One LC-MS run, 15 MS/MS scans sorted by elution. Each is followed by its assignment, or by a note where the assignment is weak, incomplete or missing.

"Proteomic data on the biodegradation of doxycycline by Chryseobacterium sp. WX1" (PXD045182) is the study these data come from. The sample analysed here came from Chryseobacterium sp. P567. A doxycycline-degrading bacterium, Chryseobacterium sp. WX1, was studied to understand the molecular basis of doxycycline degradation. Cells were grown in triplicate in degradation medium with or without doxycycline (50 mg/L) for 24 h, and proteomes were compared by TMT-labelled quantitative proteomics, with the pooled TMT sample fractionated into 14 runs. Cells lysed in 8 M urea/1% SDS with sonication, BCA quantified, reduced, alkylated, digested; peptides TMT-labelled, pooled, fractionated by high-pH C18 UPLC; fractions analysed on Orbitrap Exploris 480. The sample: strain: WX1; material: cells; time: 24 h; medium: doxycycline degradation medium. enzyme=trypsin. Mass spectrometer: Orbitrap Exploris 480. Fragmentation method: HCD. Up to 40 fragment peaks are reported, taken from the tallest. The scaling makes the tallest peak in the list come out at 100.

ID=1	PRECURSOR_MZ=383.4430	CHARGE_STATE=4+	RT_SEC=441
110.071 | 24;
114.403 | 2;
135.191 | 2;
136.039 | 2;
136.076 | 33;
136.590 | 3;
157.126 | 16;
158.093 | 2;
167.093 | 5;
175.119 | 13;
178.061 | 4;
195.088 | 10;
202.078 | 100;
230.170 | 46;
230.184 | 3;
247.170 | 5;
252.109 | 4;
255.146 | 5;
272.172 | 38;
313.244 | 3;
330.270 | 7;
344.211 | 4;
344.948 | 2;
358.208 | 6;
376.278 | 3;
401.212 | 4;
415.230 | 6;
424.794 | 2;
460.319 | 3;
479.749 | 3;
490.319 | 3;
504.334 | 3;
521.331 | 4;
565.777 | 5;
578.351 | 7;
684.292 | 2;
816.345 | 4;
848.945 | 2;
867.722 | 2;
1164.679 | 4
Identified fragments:
175.119 → y1 +R
272.172 → y2 +P
136.590 → y2++
401.212 → y3 +E
816.345 → y7
521.331 → b2 +K[TMT6plex]Y
578.351 → b3 +G
358.208 → b4++ +H
415.230 → b5++ +N
479.749 → b6++ +E
565.777 → b8++ +GD
158.093 → y1-NH3
255.146 → y2-NH3
684.292 → y6-H2O
330.270 → a1
167.093 → internal-GH-CO
195.088 → internal-GH
252.109 → internal-HN
110.071 → immonium H
136.076 → immonium Y
230.170 → tag ion
Candidates:
- K[TMT6plex]YGHNEGDEPR, probability 50%
- [TMT6plex]-KYGHNEGDEPR, probability 45%
Neutral mass: 1529.743 Da

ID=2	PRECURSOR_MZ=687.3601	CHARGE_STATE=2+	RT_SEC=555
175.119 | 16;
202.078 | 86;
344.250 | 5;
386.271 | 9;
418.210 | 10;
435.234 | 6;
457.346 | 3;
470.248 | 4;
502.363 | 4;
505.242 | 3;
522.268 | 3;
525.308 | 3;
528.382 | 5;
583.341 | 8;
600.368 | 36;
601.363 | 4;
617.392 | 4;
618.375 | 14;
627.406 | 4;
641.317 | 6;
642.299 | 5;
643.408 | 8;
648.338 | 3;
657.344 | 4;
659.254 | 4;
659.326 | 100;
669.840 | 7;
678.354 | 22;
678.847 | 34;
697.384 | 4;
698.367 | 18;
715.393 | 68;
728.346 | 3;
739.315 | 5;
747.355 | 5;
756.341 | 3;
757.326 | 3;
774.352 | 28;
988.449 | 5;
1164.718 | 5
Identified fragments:
175.119 → y1 +R
435.234 → y3 +PY
522.268 → y4 +S
659.326 → y5 +H
774.352 → y6 +N[Deamidated]
988.449 → y8 +VD
386.271 → b1 +[TMT6plex]-R
600.368 → b3 +VD
715.393 → b4 +N[Deamidated]
470.248 → b6++ +HS
418.210 → y3-NH3
505.242 → y4-NH3
641.317 → y5-H2O
642.299 → y5-NH3
756.341 → y6-H2O
757.326 → y6-NH3
583.341 → b3-NH3
697.384 → b4-H2O
698.367 → b4-NH3
457.346 → a2
678.354 → p-H2O++
678.847 → p-NH3++
Candidates:
- [TMT6plex]-RVDN[Deamidated]HSPYR, probability 99%
Chemical formula: C56[13C]4H93N18[15N]O18
Neutral mass: 1372.706 Da

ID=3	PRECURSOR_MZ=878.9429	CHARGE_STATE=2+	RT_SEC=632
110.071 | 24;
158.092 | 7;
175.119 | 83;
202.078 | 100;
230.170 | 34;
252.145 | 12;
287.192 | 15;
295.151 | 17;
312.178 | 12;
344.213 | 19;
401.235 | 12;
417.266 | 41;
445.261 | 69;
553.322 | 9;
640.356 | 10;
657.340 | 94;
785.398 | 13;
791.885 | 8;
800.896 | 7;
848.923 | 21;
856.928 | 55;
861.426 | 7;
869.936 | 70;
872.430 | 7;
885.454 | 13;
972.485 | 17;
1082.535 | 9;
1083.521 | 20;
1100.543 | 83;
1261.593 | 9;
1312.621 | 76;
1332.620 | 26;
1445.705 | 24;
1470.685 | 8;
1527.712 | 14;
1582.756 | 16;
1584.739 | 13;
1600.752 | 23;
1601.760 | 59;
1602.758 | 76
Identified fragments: nothing assigned
Candidates: no peptide assigned
Neutral mass: 1755.871 Da

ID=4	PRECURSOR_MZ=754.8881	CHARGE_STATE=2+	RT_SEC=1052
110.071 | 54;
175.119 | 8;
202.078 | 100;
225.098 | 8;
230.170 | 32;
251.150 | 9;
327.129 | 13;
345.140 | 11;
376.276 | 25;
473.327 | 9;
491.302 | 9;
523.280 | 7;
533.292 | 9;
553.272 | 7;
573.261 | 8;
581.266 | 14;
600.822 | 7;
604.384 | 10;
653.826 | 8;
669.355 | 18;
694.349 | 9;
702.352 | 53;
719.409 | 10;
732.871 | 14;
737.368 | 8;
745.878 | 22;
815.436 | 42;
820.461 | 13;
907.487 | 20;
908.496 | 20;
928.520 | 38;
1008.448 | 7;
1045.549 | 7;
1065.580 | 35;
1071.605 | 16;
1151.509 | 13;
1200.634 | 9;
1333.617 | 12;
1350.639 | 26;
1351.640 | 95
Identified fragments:
175.119 → y1 +R
702.352 → y7
815.436 → y8 +L
928.520 → y9 +L
1065.580 → y10 +H
533.292 → y10++
345.140 → b3 +ETN
581.266 → b5 +VH
694.349 → b6 +L
327.129 → b3-H2O
553.272 → a5
110.071 → immonium H
Candidates:
- ETNVHLLPNTSGAR, probability 75%
Neutral mass: 1507.762 Da

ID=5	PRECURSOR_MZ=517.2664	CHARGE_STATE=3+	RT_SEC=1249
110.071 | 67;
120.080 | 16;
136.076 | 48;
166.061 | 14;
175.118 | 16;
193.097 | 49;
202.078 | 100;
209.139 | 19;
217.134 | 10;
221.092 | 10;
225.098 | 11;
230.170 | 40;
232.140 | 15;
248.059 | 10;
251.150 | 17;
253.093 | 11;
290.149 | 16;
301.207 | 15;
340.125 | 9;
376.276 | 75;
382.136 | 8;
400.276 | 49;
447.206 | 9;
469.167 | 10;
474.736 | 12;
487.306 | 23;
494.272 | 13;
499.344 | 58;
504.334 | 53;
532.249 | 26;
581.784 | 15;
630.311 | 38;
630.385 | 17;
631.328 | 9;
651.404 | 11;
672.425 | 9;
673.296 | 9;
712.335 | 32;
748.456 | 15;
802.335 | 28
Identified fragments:
376.276 → y1 +K[TMT6plex]
504.334 → y2 +Q
651.404 → y3 +F
748.456 → y4 +P
221.092 → b2 +GY
673.296 → b6
802.335 → b7 +E
487.306 → y2-NH3
193.097 → a2
340.125 → internal-SHD
382.136 → internal-HDE
469.167 → internal-SHDE
110.071 → immonium H
120.080 → immonium F
136.076 → immonium Y
230.170 → tag ion
Candidates:
- GYISHDEPFQK[TMT6plex], probability 99%
Chemical formula: C68[13C]4H105N16[15N]O21
Protein match: Leucine--tRNA ligase (leuS, A0A0N1KSZ6)
Neutral mass: 1548.777 Da

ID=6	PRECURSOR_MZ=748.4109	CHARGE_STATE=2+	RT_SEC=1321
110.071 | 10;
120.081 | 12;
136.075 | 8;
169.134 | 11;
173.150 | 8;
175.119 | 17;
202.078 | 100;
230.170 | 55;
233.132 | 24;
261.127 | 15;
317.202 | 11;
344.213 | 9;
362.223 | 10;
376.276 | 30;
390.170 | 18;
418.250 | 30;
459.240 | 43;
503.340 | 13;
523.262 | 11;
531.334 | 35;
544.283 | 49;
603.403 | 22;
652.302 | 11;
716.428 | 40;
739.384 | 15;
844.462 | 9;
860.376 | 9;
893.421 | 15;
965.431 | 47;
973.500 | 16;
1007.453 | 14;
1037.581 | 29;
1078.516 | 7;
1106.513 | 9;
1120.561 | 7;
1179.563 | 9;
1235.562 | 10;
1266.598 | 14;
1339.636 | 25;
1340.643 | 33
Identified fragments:
376.276 → y1 +K[TMT6plex]
603.403 → y3 +QV
1037.581 → y7
344.213 → b1 +[TMT6plex]-N
459.240 → b2 +N[Deamidated]
893.421 → b6
136.075 → immonium Y
230.170 → tag ion
Candidates:
- [TMT6plex]-NN[Deamidated]GVYDQVK[TMT6plex], probability 98%
Chemical formula: C60[13C]8H108N14[15N]2O21
Neutral mass: 1494.807 Da

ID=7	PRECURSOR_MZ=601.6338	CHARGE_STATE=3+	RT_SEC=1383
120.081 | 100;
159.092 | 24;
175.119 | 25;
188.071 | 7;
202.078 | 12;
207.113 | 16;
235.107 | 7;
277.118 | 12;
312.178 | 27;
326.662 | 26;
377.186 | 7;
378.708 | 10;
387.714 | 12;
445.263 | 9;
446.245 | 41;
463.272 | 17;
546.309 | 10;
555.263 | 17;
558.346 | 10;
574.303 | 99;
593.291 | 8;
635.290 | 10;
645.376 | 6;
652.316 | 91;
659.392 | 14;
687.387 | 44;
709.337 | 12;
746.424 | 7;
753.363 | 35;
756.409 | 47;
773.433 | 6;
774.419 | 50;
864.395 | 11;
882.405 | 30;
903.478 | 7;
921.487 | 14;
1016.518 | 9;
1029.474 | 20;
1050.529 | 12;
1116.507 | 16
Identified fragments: nothing assigned
Candidates: unknown
Neutral mass: 1801.880 Da

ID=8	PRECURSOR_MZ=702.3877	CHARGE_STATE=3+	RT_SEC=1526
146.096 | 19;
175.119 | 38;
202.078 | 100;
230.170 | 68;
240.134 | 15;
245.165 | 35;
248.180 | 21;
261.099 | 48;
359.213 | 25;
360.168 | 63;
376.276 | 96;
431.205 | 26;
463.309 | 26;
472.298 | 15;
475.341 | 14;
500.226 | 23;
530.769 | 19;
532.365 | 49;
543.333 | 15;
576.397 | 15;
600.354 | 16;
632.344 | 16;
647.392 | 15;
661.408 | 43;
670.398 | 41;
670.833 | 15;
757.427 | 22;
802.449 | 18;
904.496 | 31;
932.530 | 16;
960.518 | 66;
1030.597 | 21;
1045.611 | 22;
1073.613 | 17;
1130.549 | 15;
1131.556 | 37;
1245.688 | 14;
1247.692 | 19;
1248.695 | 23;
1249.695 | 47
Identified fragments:
376.276 → y1 +K[TMT6plex]
475.341 → y2 +V
532.365 → y3 +G
661.408 → y4 +E
904.496 → y6 +N[Deamidated]Q
600.354 → b3 +[TMT6plex]-QLE
802.449 → b5 +TT
960.518 → b7 +TG
932.530 → a7
230.170 → tag ion
Candidates:
- [TMT6plex]-QLETTTGLQN[Deamidated]QEGVK[TMT6plex], probability 75%
- [TMT6plex]-QLETTTGLQNQ[Deamidated]EGVK[TMT6plex], probability 20%
Protein match: TonB family protein (EU348_01930, A0A411DI79)
Neutral mass: 2104.141 Da

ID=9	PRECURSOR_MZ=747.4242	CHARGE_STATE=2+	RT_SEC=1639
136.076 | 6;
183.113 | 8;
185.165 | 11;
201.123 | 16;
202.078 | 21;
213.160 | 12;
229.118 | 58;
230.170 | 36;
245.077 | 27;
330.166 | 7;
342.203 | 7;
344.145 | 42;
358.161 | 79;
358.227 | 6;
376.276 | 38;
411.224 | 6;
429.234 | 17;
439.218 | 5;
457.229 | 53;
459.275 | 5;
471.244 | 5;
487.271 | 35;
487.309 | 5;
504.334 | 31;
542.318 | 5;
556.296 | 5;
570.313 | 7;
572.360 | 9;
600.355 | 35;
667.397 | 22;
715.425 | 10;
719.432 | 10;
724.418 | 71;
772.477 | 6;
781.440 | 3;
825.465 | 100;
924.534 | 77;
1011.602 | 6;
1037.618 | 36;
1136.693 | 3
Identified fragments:
376.276 → y1 +K[TMT6plex]
504.334 → y2 +Q
667.397 → y3 +Y
724.418 → y4 +G
825.465 → y5 +T
924.534 → y6 +V
1037.618 → y7 +I
1136.693 → y8 +V
229.118 → b2 +ID
358.161 → b3 +E
457.229 → b4 +V
570.313 → b5 +I
487.309 → y2-NH3
439.218 → b4-H2O
201.123 → a2
330.166 → a3
429.234 → a4
542.318 → a5
185.165 → internal-VI-CO
213.160 → internal-VI
245.077 → internal-DE
342.203 → internal-EVI
344.145 → internal-DEV
136.076 → immonium Y
230.170 → tag ion
Candidates:
- IDEVIVTGYQK[TMT6plex], probability 99%
Chemical formula: C65[13C]4H113N14[15N]O21
Protein match: SusC/RagA family TonB-linked outer membrane protein (EU348_04210, A0A411DJ50)
Neutral mass: 1492.834 Da

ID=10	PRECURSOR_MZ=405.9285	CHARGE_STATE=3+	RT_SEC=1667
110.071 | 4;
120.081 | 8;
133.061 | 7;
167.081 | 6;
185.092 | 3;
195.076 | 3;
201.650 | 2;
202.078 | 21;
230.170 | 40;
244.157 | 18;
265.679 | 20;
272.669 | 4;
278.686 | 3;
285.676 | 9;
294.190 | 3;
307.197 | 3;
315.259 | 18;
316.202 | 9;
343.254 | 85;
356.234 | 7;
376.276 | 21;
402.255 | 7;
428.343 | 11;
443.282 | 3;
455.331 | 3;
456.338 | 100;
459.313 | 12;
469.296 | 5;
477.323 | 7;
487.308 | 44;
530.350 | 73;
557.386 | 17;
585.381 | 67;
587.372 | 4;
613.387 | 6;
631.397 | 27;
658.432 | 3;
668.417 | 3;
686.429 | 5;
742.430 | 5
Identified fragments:
376.276 → y1 +K[TMT6plex]
459.313 → y2 +T[Dehydrated]
530.350 → y3 +A
265.679 → y3++
631.397 → y4 +T
316.202 → y4++
343.254 → b1 +[TMT6plex]-L
456.338 → b2 +L
585.381 → b3 +E
686.429 → b4 +T
613.387 → y4-H2O
307.197 → y4-H2O++
742.430 → y5-H2O
668.417 → b4-H2O
315.259 → a1
428.343 → a2
557.386 → a3
658.432 → a4
230.170 → tag ion
Candidates:
- [TMT6plex]-LLETAT[Dehydrated]K[TMT6plex], probability 75%
Neutral mass: 1214.764 Da

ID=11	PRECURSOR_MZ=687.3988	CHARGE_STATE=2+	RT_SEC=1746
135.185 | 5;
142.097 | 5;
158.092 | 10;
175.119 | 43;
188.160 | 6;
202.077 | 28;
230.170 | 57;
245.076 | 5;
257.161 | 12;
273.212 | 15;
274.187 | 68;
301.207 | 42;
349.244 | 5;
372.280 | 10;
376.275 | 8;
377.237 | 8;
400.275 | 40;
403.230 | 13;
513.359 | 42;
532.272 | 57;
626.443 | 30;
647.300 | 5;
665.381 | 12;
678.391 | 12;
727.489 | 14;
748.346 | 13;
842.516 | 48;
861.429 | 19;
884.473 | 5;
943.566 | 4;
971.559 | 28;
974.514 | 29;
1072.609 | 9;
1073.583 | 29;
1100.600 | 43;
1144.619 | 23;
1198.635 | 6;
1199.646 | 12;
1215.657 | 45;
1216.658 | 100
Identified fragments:
175.119 → y1 +R
274.187 → y2 +V
403.230 → y3 +E
532.272 → y4 +E
647.300 → y5 +D
748.346 → y6 +T
861.429 → y7 +L
974.514 → y8 +L
1073.583 → y9 +V
301.207 → b1 +[TMT6plex]-A
400.275 → b2 +V
513.359 → b3 +L
626.443 → b4 +L
727.489 → b5 +T
842.516 → b6 +D
971.559 → b7 +E
1100.600 → b8 +E
158.092 → y1-NH3
257.161 → y2-NH3
273.212 → a1
372.280 → a2
943.566 → a7
1072.609 → a8
678.391 → p-H2O++
245.076 → internal-DE
230.170 → tag ion
Candidates:
- [TMT6plex]-AVLLTDEEVR, probability 90%
Chemical formula: C57[13C]4H105N14[15N]O20
Neutral mass: 1372.783 Da

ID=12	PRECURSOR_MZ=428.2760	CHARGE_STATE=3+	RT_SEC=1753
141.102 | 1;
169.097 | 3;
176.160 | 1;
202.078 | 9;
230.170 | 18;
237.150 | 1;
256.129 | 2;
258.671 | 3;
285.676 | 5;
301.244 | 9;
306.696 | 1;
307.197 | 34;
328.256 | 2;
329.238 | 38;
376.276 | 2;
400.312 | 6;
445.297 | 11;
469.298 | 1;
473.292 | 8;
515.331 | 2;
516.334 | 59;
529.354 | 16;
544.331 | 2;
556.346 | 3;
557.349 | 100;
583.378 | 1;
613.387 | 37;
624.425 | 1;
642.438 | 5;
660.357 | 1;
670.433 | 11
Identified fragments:
376.276 → y1 +K[TMT6plex]
445.297 → y2 +S[Dehydrated]
516.334 → y3 +A
258.671 → y3++
613.387 → y4 +P
307.197 → y4++
329.238 → b1 +[TMT6plex]-V
557.349 → b3 +VE
670.433 → b4 +I
301.244 → a1
400.312 → a2
529.354 → a3
642.438 → a4
141.102 → internal-PA-CO
169.097 → internal-PA
230.170 → tag ion
Candidates:
- [TMT6plex]-VVEIPAS[Dehydrated]K[TMT6plex], probability 90%
Chemical formula: C54[13C]8H105N11[15N]2O15
Neutral mass: 1281.806 Da

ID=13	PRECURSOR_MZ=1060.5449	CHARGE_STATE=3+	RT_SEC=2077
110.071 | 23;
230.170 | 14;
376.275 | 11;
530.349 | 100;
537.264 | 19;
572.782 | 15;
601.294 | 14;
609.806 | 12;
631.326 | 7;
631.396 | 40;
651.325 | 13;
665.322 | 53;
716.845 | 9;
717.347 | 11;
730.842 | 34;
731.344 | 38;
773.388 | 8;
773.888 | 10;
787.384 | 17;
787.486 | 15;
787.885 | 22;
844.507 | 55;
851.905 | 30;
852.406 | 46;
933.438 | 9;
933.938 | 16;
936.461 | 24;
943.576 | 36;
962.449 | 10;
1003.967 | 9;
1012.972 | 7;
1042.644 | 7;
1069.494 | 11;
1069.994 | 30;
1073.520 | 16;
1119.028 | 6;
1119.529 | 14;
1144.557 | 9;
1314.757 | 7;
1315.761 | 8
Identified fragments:
376.275 → y1 +K[TMT6plex]
530.349 → y3 +PG
631.396 → y4 +T
787.486 → y6 +GV
844.507 → y7 +G
943.576 → y8 +V
1042.644 → y9 +V
1314.757 → y12 +GTN
631.326 → b4
936.461 → b7 +GTF
1073.520 → b8 +H
537.264 → b8++
1144.557 → b9 +A
572.782 → b9++
601.294 → b10++ +G
665.322 → b11++ +Q
730.842 → b12++ +M
787.384 → b13++ +I
851.905 → b14++ +E
933.438 → b15++ +Y
1069.494 → b18++ +GTN
1119.028 → b19++ +V
1003.967 → b17-NH3++
110.071 → immonium H
230.170 → tag ion
731.344 → b12++ M+1
787.885 → b13++ M+1
852.406 → b14++ M+1
933.938 → b15++ M+1
1119.529 → b19++ M+1
1315.761 → y12 M+1
Candidates:
- [TMT6plex]-TGNEGTFHAGQMIEYGTNVVGGVTPGK[TMT6plex], probability 99%
Chemical formula: C133[13C]8H221N35[15N]2O44S
Protein match: Succinate--CoA ligase [ADP-forming] subunit alpha (sucD, A0A1Z3W3T2)
Neutral mass: 3178.613 Da

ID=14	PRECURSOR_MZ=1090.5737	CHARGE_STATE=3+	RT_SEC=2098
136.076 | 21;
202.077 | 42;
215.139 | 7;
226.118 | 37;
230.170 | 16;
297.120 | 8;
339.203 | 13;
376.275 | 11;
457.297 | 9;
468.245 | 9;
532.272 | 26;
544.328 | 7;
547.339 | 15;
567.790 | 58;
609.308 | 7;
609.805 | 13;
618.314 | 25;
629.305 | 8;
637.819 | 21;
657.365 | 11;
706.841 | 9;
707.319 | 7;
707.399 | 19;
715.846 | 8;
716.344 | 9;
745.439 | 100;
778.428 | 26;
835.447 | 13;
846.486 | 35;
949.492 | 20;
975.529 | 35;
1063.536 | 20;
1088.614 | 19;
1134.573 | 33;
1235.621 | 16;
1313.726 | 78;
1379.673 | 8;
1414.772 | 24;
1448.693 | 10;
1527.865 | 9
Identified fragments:
376.275 → y1 +K[TMT6plex]
547.339 → y3 +GN
745.439 → y5 +PT
846.486 → y6 +T
975.529 → y7 +E
1088.614 → y8 +I
1313.726 → y10 +PQ
657.365 → y10++
1414.772 → y11 +T
1527.865 → y12 +I
457.297 → b2 +[TMT6plex]-VQ
544.328 → b3 +S
778.428 → b5 +YA
835.447 → b6 +G
949.492 → b7 +N
1063.536 → b8 +N
1134.573 → b9 +A
1235.621 → b10 +T
1379.673 → b12 +GS
1448.693 → b13-H2O
215.139 → internal-IT
226.118 → internal-PQ
339.203 → internal-PQI
468.245 → internal-PQIE
136.076 → immonium Y
230.170 → tag ion
Candidates:
- [TMT6plex]-VQSYAGNNATGSSYLITPQIETPTGNK[TMT6plex], probability 99%
Chemical formula: C137[13C]8H231N35[15N]2O48
Protein match: T9SS type A sorting domain-containing protein (EU348_08875, A0A411DLN2)
Neutral mass: 3268.699 Da

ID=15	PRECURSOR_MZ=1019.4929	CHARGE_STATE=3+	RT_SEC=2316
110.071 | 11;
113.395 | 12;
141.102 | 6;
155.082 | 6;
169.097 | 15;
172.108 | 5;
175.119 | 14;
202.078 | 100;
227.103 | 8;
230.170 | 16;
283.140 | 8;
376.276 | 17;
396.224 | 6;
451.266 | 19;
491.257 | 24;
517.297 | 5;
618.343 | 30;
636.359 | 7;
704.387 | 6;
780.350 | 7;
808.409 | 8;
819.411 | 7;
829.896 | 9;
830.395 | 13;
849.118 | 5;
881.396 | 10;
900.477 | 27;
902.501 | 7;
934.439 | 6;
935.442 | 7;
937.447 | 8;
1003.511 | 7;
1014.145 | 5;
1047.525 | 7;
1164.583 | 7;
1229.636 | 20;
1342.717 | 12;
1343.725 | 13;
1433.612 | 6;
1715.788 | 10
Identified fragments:
376.276 → y1 +K[TMT6plex]
636.359 → y3 +ME
808.409 → y5 +GD
937.447 → y6 +E
1164.583 → y8 +NL
704.387 → b4
819.411 → b5 +N[Deamidated]
934.439 → b6 +D
1047.525 → b7 +L
618.343 → y3-H2O
110.071 → immonium H
230.170 → tag ion
935.442 → b6 M+1
Candidates:
- [TMT6plex]-MTELN[Deamidated]DLLMNHDAYNLEGDMEK[TMT6plex] picked at isotope +1, probability 90%
Chemical formula: C124[13C]8H209N29[15N]2O45S3
Neutral mass: 3055.457 Da (M+1 peak)